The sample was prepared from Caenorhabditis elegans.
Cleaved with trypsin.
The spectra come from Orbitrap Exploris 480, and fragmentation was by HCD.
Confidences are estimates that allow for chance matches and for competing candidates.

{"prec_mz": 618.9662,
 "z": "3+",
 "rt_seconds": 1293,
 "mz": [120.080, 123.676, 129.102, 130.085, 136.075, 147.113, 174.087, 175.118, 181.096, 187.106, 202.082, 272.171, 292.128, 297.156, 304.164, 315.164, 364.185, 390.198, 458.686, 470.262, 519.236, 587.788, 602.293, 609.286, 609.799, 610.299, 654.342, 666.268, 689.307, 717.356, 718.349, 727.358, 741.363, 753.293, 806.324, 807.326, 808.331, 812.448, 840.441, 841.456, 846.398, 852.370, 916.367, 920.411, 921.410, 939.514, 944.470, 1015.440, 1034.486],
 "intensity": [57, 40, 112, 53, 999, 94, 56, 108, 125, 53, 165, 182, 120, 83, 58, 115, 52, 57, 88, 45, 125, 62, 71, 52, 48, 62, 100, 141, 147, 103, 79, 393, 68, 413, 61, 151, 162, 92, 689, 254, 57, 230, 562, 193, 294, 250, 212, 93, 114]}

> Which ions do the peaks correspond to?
[(147.113, "y1"), (390.198, "y3"), (519.236, "y4"), (666.268, "y5"), (753.293, "y6"), (916.367, "y7"), (458.686, "y7²⁺"), (1015.440, "y8"), (187.106, "b2"), (727.358, "b7"), (364.185, "b7²⁺"), (840.441, "b8"), (939.514, "b9"), (470.262, "b9²⁺"), (129.102, "y1-H2O"), (130.085, "y1-NH3"), (689.307, "y6-CH4SO"), (852.370, "y7-CH4SO"), (812.448, "a8"), (136.075, "imm Y")]

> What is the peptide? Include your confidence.
1) VSGPKEEIVYSM[+15.9949]ENEK (0.99)

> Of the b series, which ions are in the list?
b2, b7, b8 and b9.